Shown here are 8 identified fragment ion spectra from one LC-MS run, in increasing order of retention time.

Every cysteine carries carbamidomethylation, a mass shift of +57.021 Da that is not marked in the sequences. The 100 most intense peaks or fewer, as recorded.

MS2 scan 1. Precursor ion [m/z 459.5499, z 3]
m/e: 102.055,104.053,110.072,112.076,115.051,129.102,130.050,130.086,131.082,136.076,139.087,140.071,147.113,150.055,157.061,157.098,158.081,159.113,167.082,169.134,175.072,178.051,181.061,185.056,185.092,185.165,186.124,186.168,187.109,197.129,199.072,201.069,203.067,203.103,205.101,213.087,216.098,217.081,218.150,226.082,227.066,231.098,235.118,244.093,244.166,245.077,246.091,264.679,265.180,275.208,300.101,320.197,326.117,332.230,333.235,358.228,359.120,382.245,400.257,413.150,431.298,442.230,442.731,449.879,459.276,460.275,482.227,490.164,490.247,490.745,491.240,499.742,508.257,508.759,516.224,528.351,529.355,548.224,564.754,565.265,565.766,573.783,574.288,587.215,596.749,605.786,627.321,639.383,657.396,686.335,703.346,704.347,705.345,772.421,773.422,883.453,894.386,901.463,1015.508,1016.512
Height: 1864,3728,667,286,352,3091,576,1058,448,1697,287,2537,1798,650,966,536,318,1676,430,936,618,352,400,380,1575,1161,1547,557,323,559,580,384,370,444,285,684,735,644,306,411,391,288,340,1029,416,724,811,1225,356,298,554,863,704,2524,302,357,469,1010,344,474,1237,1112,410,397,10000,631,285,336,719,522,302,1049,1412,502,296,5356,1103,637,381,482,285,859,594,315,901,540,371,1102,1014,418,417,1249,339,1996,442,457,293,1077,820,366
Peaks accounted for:
mz,ion
102.06,a1
104.05,M immonium
129.10,y1-H2O
130.09,y1-NH3
147.11,y1
157.10,internal VG
169.13,internal PV-CO
186.12,internal GK
197.13,internal PV
203.10,a2
213.09,b2-H2O
216.10,internal NE-CO
217.08,internal ED-CO
226.08,internal NE-H2O
227.07,internal ED-H2O
231.10,b2
244.09,internal NE
245.08,internal ED
246.09,internal MN
264.68,y5++
265.18,y5++ isotope
275.21,y2
320.20,y6-H2O++
332.23,y3
333.24,y3 isotope
359.12,internal NED
382.25,internal PVGK
431.30,y4
442.23,y8-H2O++
442.73,y8-H2O++ isotope
490.16,internal MNED
499.74,y9-NH3++
508.26,y9++
508.76,y9++ isotope
528.35,y5
529.36,y5 isotope
565.27,y10-NH3++
565.77,y10-NH3++ isotope
573.78,y10++
574.29,y10++ isotope
587.22,b5-H2O
639.38,y6-H2O
657.40,y6
772.42,y7
773.42,y7 isotope
883.45,y8-H2O
901.46,y8
1015.51,y9
1016.51,y9 isotope
Candidate: ETMNEDEPVGKK [almost certain]
Formula: C56H93N15O23S; Matched intensity: 56%; Cleavages seen: 10 of 11

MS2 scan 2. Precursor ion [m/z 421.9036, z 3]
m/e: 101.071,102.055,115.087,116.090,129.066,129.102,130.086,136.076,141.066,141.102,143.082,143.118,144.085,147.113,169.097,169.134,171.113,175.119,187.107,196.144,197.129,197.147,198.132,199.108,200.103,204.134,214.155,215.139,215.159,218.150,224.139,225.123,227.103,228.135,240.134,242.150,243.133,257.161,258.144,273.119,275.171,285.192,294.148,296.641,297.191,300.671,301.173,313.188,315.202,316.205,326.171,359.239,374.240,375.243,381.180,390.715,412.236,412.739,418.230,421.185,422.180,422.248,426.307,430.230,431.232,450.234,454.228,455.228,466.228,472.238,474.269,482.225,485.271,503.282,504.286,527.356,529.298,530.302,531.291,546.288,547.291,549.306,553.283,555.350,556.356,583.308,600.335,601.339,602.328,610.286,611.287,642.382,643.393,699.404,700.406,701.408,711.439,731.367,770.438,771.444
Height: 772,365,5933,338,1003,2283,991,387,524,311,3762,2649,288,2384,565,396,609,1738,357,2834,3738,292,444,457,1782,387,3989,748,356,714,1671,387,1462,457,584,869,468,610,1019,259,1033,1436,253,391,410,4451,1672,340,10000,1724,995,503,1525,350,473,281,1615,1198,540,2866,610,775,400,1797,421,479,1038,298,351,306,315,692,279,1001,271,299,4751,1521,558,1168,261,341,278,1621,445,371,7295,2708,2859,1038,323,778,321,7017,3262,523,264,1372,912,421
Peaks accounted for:
mz,ion
102.06,E immonium
129.10,y1-H2O
130.09,y1-NH3
147.11,y1
169.13,b3-H2O++
294.15,y2
296.64,y6-H2O++
381.18,y3
418.23,y4-CH4SO
426.31,b4
482.23,y4
527.36,a5
546.29,y6-CH4SO
547.29,y6-CH4SO isotope
555.35,b5
556.36,b5 isotope
610.29,y6
611.29,y6 isotope
711.44,b7
Candidate: KIIAEVGATSM(+15.99)K [highly likely]
Formula: C54H98N14O18S; Matched intensity: 11%; Cleavages seen: 8 of 11
Further peaks fit a co-eluting peptide: AAGIVDPAK (2+), giving b2 143.08, b3 200.10, y2 218.15, b4 313.19, y3 315.20, y4 430.23, y5 529.30, y6 642.38, y7 699.40, y8 770.44

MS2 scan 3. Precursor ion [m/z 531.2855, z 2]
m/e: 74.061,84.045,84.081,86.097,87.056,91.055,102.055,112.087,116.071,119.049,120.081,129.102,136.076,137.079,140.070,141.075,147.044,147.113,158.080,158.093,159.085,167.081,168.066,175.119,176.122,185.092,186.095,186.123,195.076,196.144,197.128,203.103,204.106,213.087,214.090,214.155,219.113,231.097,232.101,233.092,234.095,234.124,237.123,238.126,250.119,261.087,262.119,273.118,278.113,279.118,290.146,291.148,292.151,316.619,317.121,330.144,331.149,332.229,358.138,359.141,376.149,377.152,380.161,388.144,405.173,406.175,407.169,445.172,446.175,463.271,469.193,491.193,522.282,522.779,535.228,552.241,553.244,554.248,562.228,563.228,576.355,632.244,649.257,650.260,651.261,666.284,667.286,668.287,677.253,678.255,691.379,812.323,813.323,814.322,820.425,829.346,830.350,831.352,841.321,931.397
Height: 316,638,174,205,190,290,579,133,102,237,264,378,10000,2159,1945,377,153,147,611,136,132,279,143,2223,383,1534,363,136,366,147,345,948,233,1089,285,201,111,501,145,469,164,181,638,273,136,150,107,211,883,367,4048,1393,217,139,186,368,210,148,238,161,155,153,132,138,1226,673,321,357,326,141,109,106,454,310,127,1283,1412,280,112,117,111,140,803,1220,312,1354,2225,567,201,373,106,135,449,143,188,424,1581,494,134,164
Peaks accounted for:
mz,ion
84.05,E-H2O immonium
84.08,K-NH3 immonium
86.10,L/I immonium
102.06,E immonium
129.10,y1-H2O
147.11,y1
214.16,a2
332.23,y3
463.27,y4
469.19,b4-NH3
522.28,prec-H2O++
522.78,prec-H2O++ isotope
576.36,y5
691.38,y6
820.43,y7
Candidate: QIEDIMGKK [highly likely]
Formula: C45H80N12O15S; Matched intensity: 7%; Cleavages seen: 6 of 8
Further peaks fit a co-eluting peptide: ETYNFDDR (2+), giving y1 175.12, b2 231.10, y2 290.15, y3 405.17, y4 552.24, y5 666.28, y6 829.35

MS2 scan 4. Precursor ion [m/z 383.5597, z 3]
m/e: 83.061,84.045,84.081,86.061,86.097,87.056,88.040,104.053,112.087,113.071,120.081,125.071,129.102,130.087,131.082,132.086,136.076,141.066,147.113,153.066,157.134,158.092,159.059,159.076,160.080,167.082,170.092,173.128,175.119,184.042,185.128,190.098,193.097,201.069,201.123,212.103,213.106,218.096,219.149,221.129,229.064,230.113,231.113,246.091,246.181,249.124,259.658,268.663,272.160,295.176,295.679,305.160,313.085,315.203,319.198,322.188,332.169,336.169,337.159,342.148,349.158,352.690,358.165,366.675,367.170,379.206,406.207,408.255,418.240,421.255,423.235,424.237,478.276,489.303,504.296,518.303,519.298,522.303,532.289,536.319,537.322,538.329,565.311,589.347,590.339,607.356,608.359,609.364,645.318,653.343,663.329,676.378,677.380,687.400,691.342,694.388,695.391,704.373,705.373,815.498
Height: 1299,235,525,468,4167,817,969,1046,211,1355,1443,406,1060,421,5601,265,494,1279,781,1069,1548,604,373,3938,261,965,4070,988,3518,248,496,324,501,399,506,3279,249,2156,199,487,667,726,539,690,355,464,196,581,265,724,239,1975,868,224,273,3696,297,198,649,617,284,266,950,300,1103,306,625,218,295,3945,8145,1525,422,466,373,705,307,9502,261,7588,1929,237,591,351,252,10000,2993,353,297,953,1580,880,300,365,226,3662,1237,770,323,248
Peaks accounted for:
mz,ion
84.08,K-NH3 immonium
86.10,L/I immonium
87.06,N immonium
88.04,D immonium
129.10,y1-H2O
130.09,y1-NH3
136.08,Y immonium
147.11,y1
173.13,y3++
246.18,y2
408.26,y7++
687.40,y6
691.34,b6
815.50,y7
Candidate: IGYKDNLVVK [highly likely]
Formula: C53H89N13O15; Matched intensity: 9%; Cleavages seen: 6 of 9
Further peaks fit a co-eluting peptide: ASALTFR (2+), giving b2 159.08, y1 175.12, b3 230.11, y2 322.19, y3 423.24, y4 536.32, y5 607.36, y6 694.39

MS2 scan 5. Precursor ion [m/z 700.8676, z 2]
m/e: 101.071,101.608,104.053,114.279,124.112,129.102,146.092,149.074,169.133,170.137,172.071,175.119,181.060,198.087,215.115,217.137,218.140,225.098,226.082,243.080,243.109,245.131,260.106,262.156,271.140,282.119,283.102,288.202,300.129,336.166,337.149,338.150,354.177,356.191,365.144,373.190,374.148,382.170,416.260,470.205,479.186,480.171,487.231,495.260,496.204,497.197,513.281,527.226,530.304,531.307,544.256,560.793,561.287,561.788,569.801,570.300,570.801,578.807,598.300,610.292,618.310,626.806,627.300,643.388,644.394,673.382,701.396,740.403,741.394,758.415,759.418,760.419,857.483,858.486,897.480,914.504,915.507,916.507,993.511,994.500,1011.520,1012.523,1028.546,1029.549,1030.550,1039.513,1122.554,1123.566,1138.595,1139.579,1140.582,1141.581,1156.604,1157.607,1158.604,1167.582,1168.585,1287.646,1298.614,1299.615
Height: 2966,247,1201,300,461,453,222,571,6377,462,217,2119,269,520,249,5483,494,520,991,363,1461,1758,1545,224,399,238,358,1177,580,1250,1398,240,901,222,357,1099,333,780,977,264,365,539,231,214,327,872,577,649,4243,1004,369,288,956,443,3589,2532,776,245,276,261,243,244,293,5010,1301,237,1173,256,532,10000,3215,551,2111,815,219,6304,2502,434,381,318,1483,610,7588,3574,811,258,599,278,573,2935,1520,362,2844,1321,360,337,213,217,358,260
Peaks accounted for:
mz,ion
101.07,Q immonium
104.05,M immonium
172.07,internal NG
175.12,y1
215.12,internal QN-CO
217.14,a2
218.14,a2 isotope
243.11,internal QN
245.13,b2
260.11,internal MQ
271.14,internal NGV
288.20,y2
300.13,internal QNG
356.19,internal INQ
373.19,b3
374.15,internal MQN
416.26,y3
470.21,b4-NH3
487.23,b4
513.28,y4-NH3
527.23,b5-NH3
530.30,y4
531.31,y4 isotope
544.26,b5
569.80,y10-H2O++
570.30,y10-H2O++ isotope
570.80,y10-H2O++ 2nd isotope
578.81,y10++
643.39,y5
644.39,y5 isotope
740.40,y6-H2O
741.39,y6-NH3
758.42,y6
759.42,y6 isotope
760.42,y6 2nd isotope
857.48,y7
858.49,y7 isotope
897.48,y8-NH3
914.50,y8
915.51,y8 isotope
916.51,y8 2nd isotope
1011.52,y9-NH3
1012.52,y9-NH3 isotope
1028.55,y9
1029.55,y9 isotope
1030.55,y9 2nd isotope
1138.60,y10-H2O
1139.58,y10-NH3
1140.58,y10-NH3 isotope
1141.58,y10-NH3 2nd isotope
1156.60,y10
1157.61,y10 isotope
1158.60,y10 2nd isotope
1287.65,y11
Candidate: LMQNGVDINQIR [almost certain]
Formula: C58H101N19O19S; Matched intensity: 78%; Cleavages seen: 11 of 11

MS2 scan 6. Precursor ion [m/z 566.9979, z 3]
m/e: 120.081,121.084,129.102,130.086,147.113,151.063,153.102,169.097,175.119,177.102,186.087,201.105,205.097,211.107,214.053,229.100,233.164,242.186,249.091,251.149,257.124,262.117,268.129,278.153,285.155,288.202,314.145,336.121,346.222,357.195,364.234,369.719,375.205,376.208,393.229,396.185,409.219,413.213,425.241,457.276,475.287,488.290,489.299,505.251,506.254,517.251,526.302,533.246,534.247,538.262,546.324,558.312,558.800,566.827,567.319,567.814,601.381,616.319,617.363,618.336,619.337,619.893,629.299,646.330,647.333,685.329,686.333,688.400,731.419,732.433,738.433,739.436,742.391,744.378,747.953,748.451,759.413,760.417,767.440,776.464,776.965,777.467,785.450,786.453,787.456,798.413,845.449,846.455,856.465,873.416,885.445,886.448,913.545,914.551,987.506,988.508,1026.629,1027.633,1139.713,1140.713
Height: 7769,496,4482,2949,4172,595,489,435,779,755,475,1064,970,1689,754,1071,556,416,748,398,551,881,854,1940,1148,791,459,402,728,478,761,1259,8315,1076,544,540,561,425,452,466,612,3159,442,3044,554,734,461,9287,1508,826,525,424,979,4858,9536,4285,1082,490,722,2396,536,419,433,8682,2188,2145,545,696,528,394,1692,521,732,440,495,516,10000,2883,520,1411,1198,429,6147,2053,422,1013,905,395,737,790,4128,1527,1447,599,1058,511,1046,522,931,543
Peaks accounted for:
mz,ion
120.08,F immonium
121.08,F immonium isotope
129.10,y1-H2O
130.09,y1-NH3
147.11,y1
177.10,a2
186.09,internal GGA
205.10,b2
242.19,y2-H2O
257.12,internal GAQ
262.12,b3
314.15,internal GGAQ
393.23,y9++
457.28,y10++
475.29,y5
546.32,y6
617.36,y7
619.89,y13++
688.40,y8
747.95,y16++
748.45,y16++ isotope
767.44,y9-H2O
776.46,y17++
776.97,y17++ isotope
777.47,y17++ 2nd isotope
785.45,y9
786.45,y9 isotope
787.46,y9 2nd isotope
913.55,y10
914.55,y10 isotope
1026.63,y11
1027.63,y11 isotope
1139.71,y12
1140.71,y12 isotope
Candidate: FGGAQVLLKPAAAGTGLK [highly likely]
Formula: C78H131N21O21; Matched intensity: 29%; Cleavages seen: 13 of 17

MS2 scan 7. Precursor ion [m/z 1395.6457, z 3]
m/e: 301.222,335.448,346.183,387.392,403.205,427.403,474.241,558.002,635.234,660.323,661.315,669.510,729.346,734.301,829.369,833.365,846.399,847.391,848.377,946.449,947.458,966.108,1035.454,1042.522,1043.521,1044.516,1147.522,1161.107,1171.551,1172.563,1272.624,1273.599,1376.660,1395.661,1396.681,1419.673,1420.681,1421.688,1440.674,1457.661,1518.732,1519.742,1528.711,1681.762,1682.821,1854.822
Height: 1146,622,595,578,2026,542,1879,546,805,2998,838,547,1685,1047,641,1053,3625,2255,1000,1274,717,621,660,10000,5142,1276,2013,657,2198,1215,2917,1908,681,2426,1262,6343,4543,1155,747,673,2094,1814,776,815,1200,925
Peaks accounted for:
mz,ion
346.18,y3
403.21,y4
474.24,y5
635.23,internal PYGDSD
660.32,y6
829.37,b8-H2O
846.40,y7
847.39,b8
946.45,b9
947.46,b9 isotope
1042.52,y9
1043.52,y9 isotope
1044.52,y9 2nd isotope
1147.52,b11
1171.55,y10
1172.56,y10 isotope
1272.62,y11
1419.67,y12
1420.68,y12 isotope
1421.69,y12 2nd isotope
1440.67,b14-NH3
1457.66,b14
1518.73,y13
1519.74,y13 isotope
1528.71,b15
Candidate: LPYGDSDVVSNPNVAAAFGTGNDAGNYVFTEPVWWAGGNR [highly likely]
Formula: C188H266N50O60; Matched intensity: 74%; Cleavages seen: 15 of 39

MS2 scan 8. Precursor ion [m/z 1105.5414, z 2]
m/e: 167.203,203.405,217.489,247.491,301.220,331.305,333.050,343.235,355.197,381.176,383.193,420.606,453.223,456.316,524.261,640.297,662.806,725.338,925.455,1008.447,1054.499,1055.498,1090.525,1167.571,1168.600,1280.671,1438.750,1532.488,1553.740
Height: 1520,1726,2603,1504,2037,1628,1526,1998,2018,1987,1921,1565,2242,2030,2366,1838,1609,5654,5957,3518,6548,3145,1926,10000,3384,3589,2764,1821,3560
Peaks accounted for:
mz,ion
383.19,b4-NH3
453.22,y3
524.26,y4
640.30,b6-NH3
725.34,y6
925.46,y8
1054.50,y9
1055.50,y9 isotope
1167.57,y10
1280.67,y11
1438.75,y13
1553.74,y14
Candidate: QSAIEQDGTILESLSNAMFR [highly likely]
Formula: C93H152N26O34S; Matched intensity: 59%; Cleavages seen: 9 of 19

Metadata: The biological source of the sample is Segatella baroniae B14. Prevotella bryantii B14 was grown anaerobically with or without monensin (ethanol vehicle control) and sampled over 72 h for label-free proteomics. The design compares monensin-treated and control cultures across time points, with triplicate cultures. Experimental condition: strain: B14; material: cells; medium: M2-B. The peptides come from proteins digested with trypsin. Fragment spectra were generated by HCD and measured on Q Exactive HF.